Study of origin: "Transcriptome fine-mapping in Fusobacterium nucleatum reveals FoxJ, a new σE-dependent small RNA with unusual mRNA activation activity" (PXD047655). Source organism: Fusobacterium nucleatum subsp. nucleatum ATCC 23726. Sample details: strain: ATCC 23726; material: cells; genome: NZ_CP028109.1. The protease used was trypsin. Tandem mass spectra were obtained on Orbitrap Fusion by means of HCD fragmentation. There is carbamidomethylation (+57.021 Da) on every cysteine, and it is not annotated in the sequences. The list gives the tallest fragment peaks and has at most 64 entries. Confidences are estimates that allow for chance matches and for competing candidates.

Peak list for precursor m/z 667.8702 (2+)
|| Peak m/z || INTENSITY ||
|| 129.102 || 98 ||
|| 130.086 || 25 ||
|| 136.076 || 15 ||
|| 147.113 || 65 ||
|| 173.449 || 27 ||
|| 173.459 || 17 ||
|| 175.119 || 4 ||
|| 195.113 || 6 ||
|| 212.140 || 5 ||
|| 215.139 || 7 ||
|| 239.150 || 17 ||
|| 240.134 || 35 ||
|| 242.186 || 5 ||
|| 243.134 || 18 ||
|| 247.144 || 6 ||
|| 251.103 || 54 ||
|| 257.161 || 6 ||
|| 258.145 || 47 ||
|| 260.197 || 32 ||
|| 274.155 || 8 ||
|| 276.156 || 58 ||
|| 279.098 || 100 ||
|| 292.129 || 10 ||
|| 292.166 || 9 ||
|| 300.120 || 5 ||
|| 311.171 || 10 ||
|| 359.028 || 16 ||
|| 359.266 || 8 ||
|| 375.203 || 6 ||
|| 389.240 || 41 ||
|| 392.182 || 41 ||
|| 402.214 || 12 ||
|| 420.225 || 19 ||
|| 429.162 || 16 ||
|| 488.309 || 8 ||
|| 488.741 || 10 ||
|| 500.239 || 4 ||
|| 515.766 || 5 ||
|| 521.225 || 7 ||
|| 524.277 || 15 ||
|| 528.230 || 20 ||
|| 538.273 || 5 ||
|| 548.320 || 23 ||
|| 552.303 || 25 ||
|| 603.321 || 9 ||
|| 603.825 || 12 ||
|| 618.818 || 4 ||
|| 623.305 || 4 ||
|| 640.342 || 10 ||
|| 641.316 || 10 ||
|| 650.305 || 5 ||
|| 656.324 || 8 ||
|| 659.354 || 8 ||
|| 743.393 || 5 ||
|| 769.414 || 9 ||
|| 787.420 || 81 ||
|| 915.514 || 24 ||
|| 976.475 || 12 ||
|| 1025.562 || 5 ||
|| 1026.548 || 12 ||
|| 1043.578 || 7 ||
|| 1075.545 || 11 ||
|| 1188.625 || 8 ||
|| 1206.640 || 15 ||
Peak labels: 147.113 -> y1, 260.197 -> y2, 359.266 -> y3, 488.309 -> y4, 787.420 -> y7, 915.514 -> y8, 1043.578 -> y9, 1206.640 -> y10, 603.825 -> y10++, 292.166 -> b2, 420.225 -> b3, 548.320 -> b4, 976.475 -> b8, 488.741 -> b8++, 1075.545 -> b9, 538.273 -> b9++, 1188.625 -> b10, 129.102 -> y1-H2O, 130.086 -> y1-NH3, 242.186 -> y2-H2O, 769.414 -> y7-H2O, 1025.562 -> y9-H2O, 1026.548 -> y9-NH3, 274.155 -> b2-H2O, 402.214 -> b3-H2O, 659.354 -> prec-NH3++, 300.120 -> int. PSD, 429.162 -> int. PSDE, 528.230 -> int. PSDEV, 641.316 -> int. PSDEVL, 136.076 -> Imm-Y
Top candidate: KYQKPSDEVLK - very strong
Modifications: none
Elemental formula: C60H99N15O19
Share of listed intensity explained: 49%
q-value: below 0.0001
Protein: Multifunctional fusion protein (msrB, D5RDT2)
Residues: 349-359
Organism: Fusobacterium nucleatum
Neutral mass: 1333.726 Da